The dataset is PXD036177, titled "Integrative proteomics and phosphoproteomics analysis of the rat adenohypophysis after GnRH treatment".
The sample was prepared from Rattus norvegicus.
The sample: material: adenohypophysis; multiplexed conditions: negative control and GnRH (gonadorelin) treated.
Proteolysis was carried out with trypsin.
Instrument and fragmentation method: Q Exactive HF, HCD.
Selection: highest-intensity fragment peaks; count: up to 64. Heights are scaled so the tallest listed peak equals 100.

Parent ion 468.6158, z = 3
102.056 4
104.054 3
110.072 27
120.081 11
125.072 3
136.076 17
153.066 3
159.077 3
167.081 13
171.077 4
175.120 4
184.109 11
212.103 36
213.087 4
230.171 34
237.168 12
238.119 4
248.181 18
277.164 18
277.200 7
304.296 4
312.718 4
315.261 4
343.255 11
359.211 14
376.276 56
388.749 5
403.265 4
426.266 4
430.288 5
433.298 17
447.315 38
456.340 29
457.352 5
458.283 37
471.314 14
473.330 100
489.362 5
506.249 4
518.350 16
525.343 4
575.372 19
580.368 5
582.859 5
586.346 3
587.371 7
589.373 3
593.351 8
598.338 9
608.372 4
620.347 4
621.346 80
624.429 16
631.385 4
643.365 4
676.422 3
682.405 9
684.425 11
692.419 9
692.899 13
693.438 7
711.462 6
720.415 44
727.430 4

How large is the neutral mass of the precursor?
1402.826 Da [(m/z − 1.00728) × 3].

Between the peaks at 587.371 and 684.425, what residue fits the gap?
The separation is 97.054, consistent with proline (P) at residue mass 97.053.

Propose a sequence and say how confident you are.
{"[TMT6plex]-EVYVPNPK[TMT6plex]": 0.99}

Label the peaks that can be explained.
376.276: y1+
473.330: y2+
237.168: y2++
587.371: y3+
684.425: y4+
359.211: b1+
458.283: b2+
621.346: b3+
720.415: b4+
430.288: a2+
593.351: a3+
692.419: a4+
184.109: int PN-CO
212.103: int PN
102.056: imm. E
136.076: imm. Y
230.171: intact tag

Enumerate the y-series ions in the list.
y1, y2, y3 and y4.

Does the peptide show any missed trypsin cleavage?
Missed sites: 0.

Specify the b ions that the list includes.
b1, b2, b3 and b4.